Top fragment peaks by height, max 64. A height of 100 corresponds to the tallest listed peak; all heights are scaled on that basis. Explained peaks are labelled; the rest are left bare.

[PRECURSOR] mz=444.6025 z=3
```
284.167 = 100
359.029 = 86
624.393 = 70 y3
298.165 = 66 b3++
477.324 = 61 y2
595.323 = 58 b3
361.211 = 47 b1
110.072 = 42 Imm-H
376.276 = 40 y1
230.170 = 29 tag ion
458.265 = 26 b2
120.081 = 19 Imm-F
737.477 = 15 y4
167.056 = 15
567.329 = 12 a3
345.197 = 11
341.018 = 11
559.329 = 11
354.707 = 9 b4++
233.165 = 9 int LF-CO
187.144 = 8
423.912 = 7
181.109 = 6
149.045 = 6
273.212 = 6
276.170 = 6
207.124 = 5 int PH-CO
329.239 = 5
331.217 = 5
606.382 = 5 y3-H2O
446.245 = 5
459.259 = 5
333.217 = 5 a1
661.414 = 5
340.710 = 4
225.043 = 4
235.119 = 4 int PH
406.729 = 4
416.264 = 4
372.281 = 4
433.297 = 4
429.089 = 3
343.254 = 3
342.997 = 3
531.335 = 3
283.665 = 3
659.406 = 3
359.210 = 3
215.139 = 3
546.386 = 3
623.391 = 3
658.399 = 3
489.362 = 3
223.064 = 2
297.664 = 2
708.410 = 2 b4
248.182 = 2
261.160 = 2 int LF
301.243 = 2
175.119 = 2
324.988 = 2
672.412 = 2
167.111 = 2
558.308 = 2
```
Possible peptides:
* (tmt)-MPHLFTK(tmt) | 0.99
Mods: a TMT 6/10/11-plex tag on the N-terminus and a TMT 6/10/11-plex tag on K7
Monoisotopic mass: 1330.7837 Da
Precursor mass error: +1.5 ppm
Share of listed intensity explained: 58%
Backbone bonds with an ion: 6 of 6
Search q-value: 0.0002
Precursor neutral mass: 1330.786 Da

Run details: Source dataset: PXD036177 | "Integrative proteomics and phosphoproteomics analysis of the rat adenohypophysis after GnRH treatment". organism=Rattus norvegicus. Sample details: material: adenohypophysis; multiplexed conditions: negative control and GnRH (gonadorelin) treated. Peptides were generated by digestion with trypsin. Fragmentation: HCD; instrument: Q Exactive HF.